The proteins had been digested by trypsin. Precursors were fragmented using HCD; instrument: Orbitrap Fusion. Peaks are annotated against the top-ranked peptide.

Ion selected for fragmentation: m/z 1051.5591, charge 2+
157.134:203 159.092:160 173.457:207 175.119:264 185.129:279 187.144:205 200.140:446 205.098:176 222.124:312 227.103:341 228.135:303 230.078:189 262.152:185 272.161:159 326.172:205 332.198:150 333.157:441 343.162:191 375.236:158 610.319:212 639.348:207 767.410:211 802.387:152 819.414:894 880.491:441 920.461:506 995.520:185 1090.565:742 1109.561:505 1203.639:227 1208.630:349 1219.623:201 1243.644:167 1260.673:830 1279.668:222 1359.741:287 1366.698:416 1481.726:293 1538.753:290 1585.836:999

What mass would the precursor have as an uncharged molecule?
In daltons, 2101.104, from (m/z − 1.00728) × 2.

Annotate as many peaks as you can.
175.119	y1
819.414	y8
920.461	y9
1090.565	y11
1260.673	y13
1359.741	y14
1585.836	y16
185.129	b2
332.198	b3
802.387	y8-NH3
1243.644	y13-NH3
995.520	b10-NH3
157.134	a2
205.098	internal FG
227.103	internal PE
228.135	internal GLG
272.161	internal GIT
326.172	internal PEV
333.157	internal FGQ

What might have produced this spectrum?
AIFGQPEVGLGITPGFGGTQR (99%)

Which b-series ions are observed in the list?
b2 and b3.